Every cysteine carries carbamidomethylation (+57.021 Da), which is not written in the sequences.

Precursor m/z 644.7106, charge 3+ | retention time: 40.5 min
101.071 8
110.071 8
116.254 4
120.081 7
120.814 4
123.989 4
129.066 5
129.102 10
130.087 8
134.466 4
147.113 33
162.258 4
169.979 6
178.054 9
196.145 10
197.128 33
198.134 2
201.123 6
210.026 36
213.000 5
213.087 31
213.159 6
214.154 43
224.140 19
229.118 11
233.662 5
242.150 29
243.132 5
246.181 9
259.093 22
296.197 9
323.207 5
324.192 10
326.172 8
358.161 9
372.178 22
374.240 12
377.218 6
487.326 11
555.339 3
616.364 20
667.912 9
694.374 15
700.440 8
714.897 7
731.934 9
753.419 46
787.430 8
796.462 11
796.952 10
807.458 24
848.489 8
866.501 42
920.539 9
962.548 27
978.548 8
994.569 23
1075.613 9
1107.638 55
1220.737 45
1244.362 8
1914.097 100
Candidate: QLVEELILQLHEIGAVK (confidence 0.99)
Molecular formula: C88H150N22O26; Calculated monoisotopic mass: 1931.1092 Da; Explained intensity: 62%; Bond coverage: 13 of 16; Protein: Uridine 5'-monophosphate synthase (ACA1_269680, L8H501); Position in protein: 21-37; Residues whose order the peaks leave open: Q1-L2, E5-L6, G14-A15
Labelled peaks:
147.113: y1
246.181: y2
374.240: y4
487.326: y5
616.364: y6
753.419: y7
377.218: y7++
866.501: y8
994.569: y9
1107.638: y10
1220.737: y11
731.934: y13++
796.462: y14++
242.150: b2
129.102: y1-H2O
130.087: y1-NH3
848.489: y8-H2O
224.140: b2-H2O
323.207: b3-H2O
324.192: b3-NH3
694.374: b6-H2O
807.458: b7-H2O
920.539: b8-H2O
714.897: b12-NH3++
101.071: a1
214.154: a2
129.066: int. GA
201.123: int. VE-CO
213.159: int. LV
229.118: int. VE
243.132: int. EL
259.093: int. EE
358.161: int. VEE
372.178: int. EEL
110.071: imm(H)

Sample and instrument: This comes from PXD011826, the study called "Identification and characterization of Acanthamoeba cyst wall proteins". Material from Acanthamoeba castellanii str. Neff was analysed. The sample: strain: Neff; material: purified mature cyst walls. Proteins were proteolysed with trypsin.